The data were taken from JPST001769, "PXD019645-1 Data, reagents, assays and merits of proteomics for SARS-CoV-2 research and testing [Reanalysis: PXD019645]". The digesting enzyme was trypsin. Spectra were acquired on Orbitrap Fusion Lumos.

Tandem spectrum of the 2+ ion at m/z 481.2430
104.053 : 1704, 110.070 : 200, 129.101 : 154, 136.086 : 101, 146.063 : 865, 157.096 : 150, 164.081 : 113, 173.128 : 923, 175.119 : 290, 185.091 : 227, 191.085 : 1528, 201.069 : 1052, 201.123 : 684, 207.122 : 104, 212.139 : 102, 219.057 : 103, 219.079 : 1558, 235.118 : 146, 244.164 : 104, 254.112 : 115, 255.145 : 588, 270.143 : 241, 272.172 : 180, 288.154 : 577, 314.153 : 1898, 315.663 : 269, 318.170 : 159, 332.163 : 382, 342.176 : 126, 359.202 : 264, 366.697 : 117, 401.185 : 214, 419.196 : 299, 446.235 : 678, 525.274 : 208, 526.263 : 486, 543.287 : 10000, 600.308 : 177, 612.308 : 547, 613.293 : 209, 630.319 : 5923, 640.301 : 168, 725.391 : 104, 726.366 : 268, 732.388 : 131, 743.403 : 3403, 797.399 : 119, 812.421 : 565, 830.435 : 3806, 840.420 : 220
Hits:
1. MSLSPSSPR, 0.99
Modifications: none
Formula: C39H68N12O14S
Matched intensity: 92%
Precursor neutral mass: 960.471 Da
Fragment annotation:
104.053 : 1704 "Imm-M", 110.070 : 200 "?", 129.101 : 154 "?", 136.086 : 101 "?", 146.063 : 865 "?", 157.096 : 150 "internal SP-CO", 164.081 : 113 "?", 173.128 : 923 "internal SL-CO", 175.119 : 290 "y1", 185.091 : 227 "internal SP", 191.085 : 1528 "a2", 201.069 : 1052 "b2-H2O", 201.123 : 684 "internal SL", 207.122 : 104 "?", 212.139 : 102 "?", 219.057 : 103 "?", 219.079 : 1558 "b2", 235.118 : 146 "?", 244.164 : 104 "?", 254.112 : 115 "?", 255.145 : 588 "y2-NH3", 270.143 : 241 "internal SLS-H2O", 272.172 : 180 "y2", 288.154 : 577 "internal SLS", 314.153 : 1898 "b3-H2O", 315.663 : 269 "y6^2+", 318.170 : 159 "?", 332.163 : 382 "b3", 342.176 : 126 "y3-NH3", 359.202 : 264 "y3", 366.697 : 117 "?", 401.185 : 214 "b4-H2O", 419.196 : 299 "b4", 446.235 : 678 "y4", 525.274 : 208 "y5-H2O", 526.263 : 486 "y5-NH3", 543.287 : 10000 "y5", 600.308 : 177 "?", 612.308 : 547 "y6-H2O", 613.293 : 209 "y6-NH3", 630.319 : 5923 "y6", 640.301 : 168 "?", 725.391 : 104 "y7-H2O", 726.366 : 268 "?", 732.388 : 131 "?", 743.403 : 3403 "y7", 797.399 : 119 "?", 812.421 : 565 "y8-H2O", 830.435 : 3806 "y8", 840.420 : 220 "?"